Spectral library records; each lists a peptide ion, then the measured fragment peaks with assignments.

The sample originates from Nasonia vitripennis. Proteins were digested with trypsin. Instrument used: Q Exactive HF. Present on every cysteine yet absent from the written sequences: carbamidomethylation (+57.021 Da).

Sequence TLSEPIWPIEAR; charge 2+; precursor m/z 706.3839
• mz=101.07 int=33
• mz=120.08 int=265
• mz=129.10 int=47
• mz=133.04 int=12
• mz=136.08 int=40
• mz=143.12 int=13
• mz=147.11 int=14
• mz=159.09 int=65 W immonium
• mz=175.12 int=50 y1
• mz=183.15 int=170 int(PI-CO)
• mz=187.14 int=824 a2
• mz=189.09 int=29 int(SE-CO)
• mz=199.07 int=32 int(SE-H2O)
• mz=201.12 int=13 int(LS)
• mz=204.13 int=29
• mz=211.14 int=153 int(PI)
• mz=215.14 int=375 b2
• mz=217.08 int=90 int(SE)
• mz=233.16 int=267
• mz=234.12 int=102
• mz=246.16 int=113 y2
• mz=261.16 int=102
• mz=262.12 int=78
• mz=284.16 int=142 b3-H2O
• mz=291.16 int=78
• mz=302.17 int=85 b3
• mz=302.46 int=23
• mz=314.13 int=43 int(SEP)
• mz=326.17 int=39
• mz=375.20 int=109 y3
• mz=385.21 int=34
• mz=386.21 int=43 y6++
• mz=395.19 int=11
• mz=397.22 int=55 int(PIW)
• mz=398.22 int=55
• mz=403.22 int=11 a4
• mz=406.19 int=84
• mz=409.19 int=17
• mz=413.20 int=84 b4-H2O
• mz=427.21 int=12
• mz=431.21 int=30 b4
• mz=491.28 int=60 y8++
• mz=491.78 int=95
• mz=494.28 int=12 int(PIWP)
• mz=522.28 int=14
• mz=568.31 int=29 y5-NH3
• mz=585.33 int=448 y5
• mz=598.32 int=11
• mz=616.33 int=258
• mz=731.36 int=77
• mz=771.41 int=203 y6
• mz=772.42 int=293
• mz=884.50 int=33 y7
• mz=885.50 int=71
• mz=891.39 int=97
• mz=981.55 int=366 y8
• mz=982.55 int=1000
• mz=1038.46 int=69
• mz=1093.59 int=12
• mz=1111.59 int=74
• mz=1135.46 int=16
• mz=1152.50 int=99
• mz=1197.63 int=70 y10
• mz=1198.63 int=408
Est. probability: 0.99

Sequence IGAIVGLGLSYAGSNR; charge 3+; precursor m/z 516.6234
• mz=110.07 int=282
• mz=119.05 int=41
• mz=120.08 int=1000
• mz=129.10 int=499
• mz=130.07 int=85
• mz=130.09 int=154
• mz=136.08 int=873 Y immonium
• mz=141.10 int=100
• mz=143.12 int=192 a2
• mz=147.11 int=257
• mz=159.09 int=78
• mz=159.11 int=49
• mz=171.11 int=224 b2
• mz=173.13 int=240
• mz=175.12 int=262 y1
• mz=183.11 int=94
• mz=183.15 int=223
• mz=185.17 int=146
• mz=187.14 int=81
• mz=197.13 int=95
• mz=199.18 int=103
• mz=200.14 int=76
• mz=201.12 int=189
• mz=207.11 int=78
• mz=211.14 int=39
• mz=213.16 int=86
• mz=215.14 int=90
• mz=217.13 int=40
• mz=219.15 int=94
• mz=223.11 int=255
• mz=228.13 int=49 int(GLG)
• mz=231.11 int=90
• mz=233.16 int=133
• mz=234.15 int=42
• mz=242.15 int=206 b3
• mz=244.17 int=45
• mz=249.12 int=73
• mz=251.10 int=142
• mz=260.20 int=39
• mz=261.16 int=45
• mz=272.17 int=101
• mz=288.20 int=49
• mz=299.17 int=39
• mz=327.24 int=41 a4
• mz=341.22 int=109 int(GAIV)
• mz=355.23 int=40 b4
• mz=376.19 int=47 y3
• mz=398.24 int=48
• mz=416.20 int=48
• mz=433.21 int=577 y4
• mz=504.25 int=574 y5
• mz=511.32 int=91 b6
• mz=514.25 int=40
• mz=519.27 int=37 y10++
• mz=536.79 int=121
• mz=573.37 int=76
• mz=643.28 int=72
• mz=667.31 int=251 y6
• mz=681.42 int=110 b8
• mz=754.35 int=363 y7
• mz=823.38 int=203
• mz=863.51 int=85
• mz=924.45 int=108 y9
• mz=936.47 int=40
Est. probability: 0.99

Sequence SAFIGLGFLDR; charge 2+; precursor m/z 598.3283
• mz=84.04 int=35
• mz=84.08 int=108
• mz=86.10 int=724 L/I immonium
• mz=87.06 int=26
• mz=101.07 int=29
• mz=102.06 int=43
• mz=104.05 int=50
• mz=110.07 int=43
• mz=120.08 int=1000 F immonium
• mz=129.10 int=242
• mz=130.09 int=51
• mz=131.08 int=104 a2
• mz=136.08 int=111
• mz=143.12 int=46 int(IG-CO)
• mz=147.11 int=83
• mz=157.13 int=50
• mz=159.08 int=142 b2
• mz=159.09 int=27
• mz=169.13 int=123
• mz=171.11 int=27 int(IG)
• mz=173.09 int=35
• mz=173.13 int=36
• mz=175.12 int=229 y1
• mz=187.14 int=83
• mz=199.18 int=78
• mz=200.14 int=28
• mz=201.09 int=36
• mz=201.12 int=54
• mz=204.13 int=48
• mz=215.14 int=37
• mz=217.14 int=122
• mz=227.17 int=34
• mz=228.13 int=26 int(GLG)
• mz=230.11 int=96
• mz=233.16 int=282 int(FI-CO)
• mz=245.13 int=36
• mz=258.14 int=27
• mz=260.20 int=27
• mz=261.09 int=30
• mz=261.12 int=135
• mz=261.16 int=73 int(FI)
• mz=284.20 int=25 int(IGL)
• mz=288.13 int=26 b3-H2O
• mz=290.14 int=27 y2
• mz=306.14 int=419 b3
• mz=318.18 int=58 int(FIG)
• mz=332.13 int=28
• mz=335.17 int=36
• mz=363.17 int=26
• mz=391.23 int=30
• mz=403.23 int=37 y3
• mz=458.24 int=38 b5-H2O
• mz=476.25 int=38 b5
• mz=550.30 int=50 y4
• mz=579.24 int=26
• mz=607.32 int=383 y5
• mz=688.37 int=25
• mz=720.40 int=135 y6
• mz=747.40 int=25
• mz=760.39 int=29 y7-NH3
• mz=775.40 int=39
• mz=777.42 int=973 y7
• mz=890.51 int=307 y8
• mz=1037.58 int=71 y9
Est. probability: 0.99